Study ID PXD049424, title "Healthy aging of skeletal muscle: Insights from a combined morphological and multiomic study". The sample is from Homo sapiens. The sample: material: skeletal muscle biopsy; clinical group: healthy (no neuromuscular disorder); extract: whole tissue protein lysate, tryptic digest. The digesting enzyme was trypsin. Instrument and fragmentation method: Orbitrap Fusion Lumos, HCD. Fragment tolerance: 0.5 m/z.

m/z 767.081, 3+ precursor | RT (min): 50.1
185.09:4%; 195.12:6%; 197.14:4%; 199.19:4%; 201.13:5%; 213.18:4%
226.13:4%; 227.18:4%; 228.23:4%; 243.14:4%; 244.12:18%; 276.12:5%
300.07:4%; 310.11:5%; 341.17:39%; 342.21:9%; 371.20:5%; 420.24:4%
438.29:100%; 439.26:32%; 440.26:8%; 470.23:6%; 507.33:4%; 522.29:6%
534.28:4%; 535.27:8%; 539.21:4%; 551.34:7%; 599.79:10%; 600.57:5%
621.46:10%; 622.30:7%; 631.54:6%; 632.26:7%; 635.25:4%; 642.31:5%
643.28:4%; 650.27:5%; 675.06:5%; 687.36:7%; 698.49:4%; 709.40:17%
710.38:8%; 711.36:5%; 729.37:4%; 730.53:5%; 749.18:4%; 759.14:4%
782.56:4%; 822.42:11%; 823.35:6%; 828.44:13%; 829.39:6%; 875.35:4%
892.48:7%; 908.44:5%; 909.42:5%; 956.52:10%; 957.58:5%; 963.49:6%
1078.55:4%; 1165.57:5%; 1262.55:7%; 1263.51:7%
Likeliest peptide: KVLEGDSVKLEC(triox)QISAIPPPK (prob. 90%)
Modifications: trioxidation on C12 | Bonds covered: 12 of 20 | Organism: Homo sapiens | Observed mass: 2298.221 Da | Order taken from the database: K1-E4, G5-D6, C12-Q13, S15-A16, P20-K21
Peak identities: 226.13 is y2-H2O; 244.12 is y2; 276.12 is y5++; 341.17 is y3 or b3; 420.24 is y4-H2O; 438.29 is y4; 439.26 is y4 isotope; 470.23 is b4; 534.28 is y5-NH3; 535.27 is b10++; 599.79 is b11++; 621.46 is b17+++; 642.31 is b6; 709.40 is y7; 710.38 is y7 isotope; 729.37 is b7; 822.42 is y8; 823.35 is y8 isotope; 828.44 is b8; 956.52 is b9; 957.58 is b9 isotope